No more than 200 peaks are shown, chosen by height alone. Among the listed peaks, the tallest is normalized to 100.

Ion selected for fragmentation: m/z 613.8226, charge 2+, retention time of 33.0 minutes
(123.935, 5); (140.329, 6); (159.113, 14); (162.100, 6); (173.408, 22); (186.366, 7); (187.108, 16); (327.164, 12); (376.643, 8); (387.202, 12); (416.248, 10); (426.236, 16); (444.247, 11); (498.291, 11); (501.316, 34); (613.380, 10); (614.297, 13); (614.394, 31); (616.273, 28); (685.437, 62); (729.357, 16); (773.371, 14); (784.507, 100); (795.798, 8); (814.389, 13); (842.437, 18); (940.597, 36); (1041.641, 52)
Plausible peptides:
- GVDILLGGN(deam)PDR (prob. 0.75)
Precursor neutral mass: 1225.631 Da
Marked peaks:
616.27  y6
842.44  y8
729.36  y7
387.20  y3
498.29  b5

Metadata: The sample is from Ferrimicrobium acidiphilum DSM 19497. Conditions of this sample: strain: DSM 19497; material: cells. Proteins were subjected to digestion with trypsin. Data were collected with HCD fragmentation on Orbitrap Fusion.